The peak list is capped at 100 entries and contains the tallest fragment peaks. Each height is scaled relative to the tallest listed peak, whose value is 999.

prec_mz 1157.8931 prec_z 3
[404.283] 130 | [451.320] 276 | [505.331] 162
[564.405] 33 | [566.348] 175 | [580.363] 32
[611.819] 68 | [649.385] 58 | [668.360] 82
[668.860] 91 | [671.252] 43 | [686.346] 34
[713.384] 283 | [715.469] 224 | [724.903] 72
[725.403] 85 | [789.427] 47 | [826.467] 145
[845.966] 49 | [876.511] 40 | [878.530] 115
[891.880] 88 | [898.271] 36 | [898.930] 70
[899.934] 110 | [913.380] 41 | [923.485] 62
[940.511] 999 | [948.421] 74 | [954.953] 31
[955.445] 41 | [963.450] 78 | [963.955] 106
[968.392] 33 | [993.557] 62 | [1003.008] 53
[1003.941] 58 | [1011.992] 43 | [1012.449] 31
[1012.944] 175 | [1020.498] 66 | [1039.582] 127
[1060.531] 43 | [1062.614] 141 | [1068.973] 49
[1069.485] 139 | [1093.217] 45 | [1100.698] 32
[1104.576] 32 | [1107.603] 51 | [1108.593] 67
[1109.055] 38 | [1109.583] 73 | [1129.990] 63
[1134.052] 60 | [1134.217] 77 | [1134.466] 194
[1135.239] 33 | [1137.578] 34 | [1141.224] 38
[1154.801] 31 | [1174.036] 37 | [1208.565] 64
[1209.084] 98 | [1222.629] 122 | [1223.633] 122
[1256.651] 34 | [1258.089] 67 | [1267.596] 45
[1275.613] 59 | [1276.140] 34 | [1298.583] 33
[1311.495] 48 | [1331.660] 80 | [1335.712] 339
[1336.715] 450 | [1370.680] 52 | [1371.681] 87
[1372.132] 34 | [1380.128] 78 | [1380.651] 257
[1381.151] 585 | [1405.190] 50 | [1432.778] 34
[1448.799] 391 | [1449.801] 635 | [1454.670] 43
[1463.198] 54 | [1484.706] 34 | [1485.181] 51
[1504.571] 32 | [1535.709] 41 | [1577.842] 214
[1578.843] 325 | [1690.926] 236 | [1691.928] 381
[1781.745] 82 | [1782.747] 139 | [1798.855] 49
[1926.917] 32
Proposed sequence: (+304.21)-VTPIYDNDIIEIS(+79.97)DEDESVNLM(+15.99)DK(+304.21)
Reliability: medium, 75%
Runners-up: (+304.21)-VTPIYDNDIIEISDEDES(+79.97)VNLM(+15.99)DK(+304.21) [very low, 20%]
Source protein: HECT-type E3 ubiquitin transferase (PF3D7_0704600, C0H4K6)
Position in protein: 547-570
Organism: Plasmodium falciparum
Precursor neutral mass: 3470.657 Da
Fragment matches, taking the likeliest candidate:
404.283,b1
451.320,y1
505.331,b2
566.348,y2
649.385,y3-CH4SO
713.384,y3
715.469,b4
826.467,y4
876.511,y5-CH4SO
878.530,b5
898.930,y13-H3PO4++
923.485,y5-NH3
940.511,y5
963.450,y14-H3PO4++
963.955,y14-H3PO4++ isotope
993.557,b6
1012.449,y14++
1039.582,y6
1062.614,y7-CH4SO
1107.603,b7
1108.593,y7-H2O
1109.583,y7-NH3
1134.052,y17-H3PO4++
1174.036,y17-H2O++
1222.629,b8
1223.633,b8 isotope
1335.712,b9
1336.715,b9 isotope
1370.680,y9
1371.681,y9 isotope
1448.799,b10
1449.801,b10 isotope
1577.842,b11
1578.843,b11 isotope
1690.926,b12
1691.928,b12 isotope
1781.745,y12
1782.747,y12 isotope

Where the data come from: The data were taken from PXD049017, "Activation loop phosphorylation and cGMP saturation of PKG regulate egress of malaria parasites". Sample species: Plasmodium falciparum 3D7. Recorded for this sample: strain: 3D7; material: schizonts; treatment: compound 2 for 2 h then washout for 15 min; extract: phosphopeptides (SMOAC TiO2 and Fe-NTA), high pH reversed-phase fraction; tmt mix: PKG-GFP control, pkg T695A and pkg T695E lines (rapamycin treated), 3 biological x 2 technical replicates; fraction: 4. Proteolysis was carried out with trypsin. How were the spectra acquired? On Orbitrap Eclipse, using CID.